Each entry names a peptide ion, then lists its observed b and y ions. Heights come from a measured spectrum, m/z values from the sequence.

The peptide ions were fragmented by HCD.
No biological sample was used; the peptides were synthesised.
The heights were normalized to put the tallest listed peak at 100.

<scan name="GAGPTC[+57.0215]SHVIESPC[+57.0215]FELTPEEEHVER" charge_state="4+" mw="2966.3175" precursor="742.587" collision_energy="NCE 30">
<m_z>129.07 175.12 186.09 304.16 342.16 403.23 490.73 512.74 540.29 544.22 563.26 591.27 598.77 619.80 620.28 647.30 663.29 669.33 684.33 727.31 757.86 768.31 798.37 800.85 837.88 865.37 867.38 886.40 927.42 929.92 980.46 1024.47 1109.50 1125.52 1196.54 1238.60 1367.64</m_z>
<rel>10 12 6 3 2 3 2 78 12 2 20 29 2 7 7 6 3 9 6 7 11 3 12 2 3 3 9 15 8 6 8 100 6 32 12 10 2</rel>
<annotation>"b2+" "y1+" "b3+" "y2+" "y8+++" "y3+" "b10++" "y8++" "y4+" "b6+" "y9++" "y14+++" "b12++" "y10++" "y15+++" "b13++" "y16+++" "y5+" "y11++" "b14++" "y12++" "b8+" "y6+" "b15++" "y13++" "b16++" "b9+" "y14++" "y7+" "y15++" "b10+" "y8+" "b11+" "y9+" "b12+" "y10+" "y11+"</annotation>
</scan>

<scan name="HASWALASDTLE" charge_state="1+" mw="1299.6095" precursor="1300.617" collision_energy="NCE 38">
<m_z>209.10 296.14 482.21 553.25 666.34</m_z>
<rel>100 29 12 29 10</rel>
<annotation>"b2+" "b3+" "b4+" "b5+" "b6+"</annotation>
</scan>

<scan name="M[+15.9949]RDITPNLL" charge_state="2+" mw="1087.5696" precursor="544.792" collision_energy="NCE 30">
<m_z>132.10 245.19 317.15 365.68 419.17 422.70 456.28 479.24 532.25 633.30 844.40 957.48</m_z>
<rel>9 13 4 5 3 12 14 20 10 94 100 11</rel>
<annotation>"y1+" "y2+" "b5++" "b6++" "b3+" "b7++" "y4+" "b8++" "b4+" "b5+" "b7+" "b8+"</annotation>
</scan>

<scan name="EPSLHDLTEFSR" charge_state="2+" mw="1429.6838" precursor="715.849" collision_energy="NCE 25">
<m_z>175.12 227.10 262.15 314.13 409.22 427.22 502.74 538.26 559.29 564.28 602.80 639.31 651.33 679.30 752.39 792.39 867.42 893.44 1004.48 1022.48 1117.56 1169.55 1204.60 1256.58</m_z>
<rel>8 4 8 4 18 7 50 11 16 11 44 24 100 3 28 3 55 1 67 3 4 1 10 2</rel>
<annotation>"y1+" "b2+" "y2+" "b3+" "y3+" "b4+" "y8++" "y4+" "y9++" "b5+" "y10++" "y5+" "y11++" "b6+" "y6+" "b7+" "y7+" "b8+" "y8+" "b9+" "y9+" "b10+" "y10+" "b11+"</annotation>
</scan>

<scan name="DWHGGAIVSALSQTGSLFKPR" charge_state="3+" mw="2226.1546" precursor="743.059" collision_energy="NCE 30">
<m_z>272.17 439.17 547.34 560.81 597.80 696.39 747.45 802.46 804.47 836.40 895.00 905.52 923.44 994.47 1033.58 1107.56 1120.61</m_z>
<rel>39 50 36 48 24 26 27 33 63 26 100 67 30 67 34 28 79</rel>
<annotation>"y2+" "b3+" "y4+" "y10++" "b12++" "y13++" "y6+" "y15++" "y7+" "b8+" "y18++" "y8+" "b9+" "b10+" "y9+" "b11+" "y10+"</annotation>
</scan>

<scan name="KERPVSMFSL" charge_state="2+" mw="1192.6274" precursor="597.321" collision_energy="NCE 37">
<m_z>132.10 219.13 414.25 414.72 697.40 828.44 975.51</m_z>
<rel>98 100 20 24 25 78 49</rel>
<annotation>"y1+" "y2+" "b3+" "b7++" "b6+" "b7+" "b8+"</annotation>
</scan>

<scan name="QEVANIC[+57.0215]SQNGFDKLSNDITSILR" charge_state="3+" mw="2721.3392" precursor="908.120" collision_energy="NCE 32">
<m_z>175.12 258.11 288.20 357.18 401.29 428.21 488.32 542.26 589.37 630.37 655.34 702.45 761.42 789.93 817.48 846.95 896.42 910.98 931.52 954.49 1018.55 1034.51 1091.05 1131.64 1148.07 1183.59 1233.13 1259.73 1297.65 1374.76 1578.85 1692.89</m_z>
<rel>30 76 13 36 7 5 15 7 35 23 14 40 8 12 20 22 16 13 32 40 100 84 31 56 37 54 16 22 7 15 10 8</rel>
<annotation>"y1+" "b2+" "y2+" "b3+" "y3+" "b4+" "y4+" "b5+" "y5+" "y11++" "b6+" "y6+" "y13++" "y14++" "y7+" "y15++" "b16++" "y16++" "y8+" "y17++" "y9+" "y18++" "y19++" "y10+" "y20++" "y21++" "y22++" "y11+" "y23++" "y12+" "y14+" "y15+"</annotation>
</scan>